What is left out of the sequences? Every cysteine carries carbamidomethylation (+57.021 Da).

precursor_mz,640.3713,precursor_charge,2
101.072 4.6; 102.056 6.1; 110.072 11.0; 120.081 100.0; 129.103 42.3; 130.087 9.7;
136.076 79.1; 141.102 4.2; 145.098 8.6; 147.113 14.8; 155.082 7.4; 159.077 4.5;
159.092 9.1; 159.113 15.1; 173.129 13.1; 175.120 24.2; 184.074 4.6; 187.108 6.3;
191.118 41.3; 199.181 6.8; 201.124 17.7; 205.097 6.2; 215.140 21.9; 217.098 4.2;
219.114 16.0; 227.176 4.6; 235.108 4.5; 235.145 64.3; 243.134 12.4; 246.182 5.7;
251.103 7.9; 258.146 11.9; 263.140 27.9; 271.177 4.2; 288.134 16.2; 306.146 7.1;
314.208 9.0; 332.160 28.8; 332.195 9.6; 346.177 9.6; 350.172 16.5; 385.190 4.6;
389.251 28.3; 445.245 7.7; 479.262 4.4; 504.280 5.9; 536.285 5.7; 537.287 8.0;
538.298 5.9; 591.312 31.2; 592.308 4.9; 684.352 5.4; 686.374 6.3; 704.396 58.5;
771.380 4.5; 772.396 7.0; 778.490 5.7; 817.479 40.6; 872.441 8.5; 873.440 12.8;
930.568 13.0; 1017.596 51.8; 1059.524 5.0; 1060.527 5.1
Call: VYSLILSDTIR - 0.90
Theoretical neutral mass: 1278.7184 Da; Precursor error: +7.6 ppm; Explained intensity: 54%; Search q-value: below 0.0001; From protein: FACT complex subunit ctc-2 (ctc-2, Q8X0X6); Measured neutral mass: 1278.728 Da; Order not fixed by the main ion series: V1-Y2, T9-I10
Peak labels:
175.120: y1
389.251: y3
504.280: y4
591.312: y5
704.396: y6
817.479: y7
930.568: y8
1017.596: y9
263.140: b2
350.172: b3
271.177: y2-17
332.160: b3-18
445.245: b4-18
235.145: a2
173.129: SL-28 internal
199.181: LI-28 internal
201.124: SL internal
215.140: TI internal
227.176: LI internal
251.103: YS internal
314.208: SLI internal
136.076: imm(Y)

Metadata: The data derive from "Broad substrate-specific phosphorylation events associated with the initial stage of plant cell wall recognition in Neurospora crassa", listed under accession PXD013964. The sample derives from Neurospora crassa. Sample details: strain: FGSC 2489; genotype: wild type; medium: Vogel's salts, pre-grown on 2% sucrose; treatment: D-xylose; dose: 2 mM; time: 2 minute. The protease used was trypsin. Analysis was carried out on Q Exactive.